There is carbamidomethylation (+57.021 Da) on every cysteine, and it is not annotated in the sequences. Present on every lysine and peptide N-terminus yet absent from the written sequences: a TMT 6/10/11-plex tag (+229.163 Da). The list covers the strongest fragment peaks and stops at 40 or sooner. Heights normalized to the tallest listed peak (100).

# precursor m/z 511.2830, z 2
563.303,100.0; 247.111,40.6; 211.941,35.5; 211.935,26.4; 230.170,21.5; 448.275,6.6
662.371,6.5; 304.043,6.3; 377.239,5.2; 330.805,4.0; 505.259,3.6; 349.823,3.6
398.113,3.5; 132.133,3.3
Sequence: FADVIPM, secure, 98%
PTMs: only the fixed ones
Formula: C45[13C]4H77N8[15N]O12S
Theoretical neutral mass: 1020.5517 Da
Mass error: -0.2 ppm
Explained intensity: 68%
Bond coverage: 5 of 6
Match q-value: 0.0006
Identified fragments: 230.170: tag ion, 247.111: y2+, 377.239: b1+, 448.275: b2+, 563.303: b3+, 662.371: b4+

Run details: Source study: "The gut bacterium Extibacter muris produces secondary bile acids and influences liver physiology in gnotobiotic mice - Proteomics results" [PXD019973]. This sample is of Mus musculus origin. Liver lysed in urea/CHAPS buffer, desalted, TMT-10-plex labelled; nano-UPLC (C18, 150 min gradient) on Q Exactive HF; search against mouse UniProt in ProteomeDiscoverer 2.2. Sample conditions: material: liver. Enzyme used for proteolysis: trypsin. The peptides were measured on Q Exactive HF.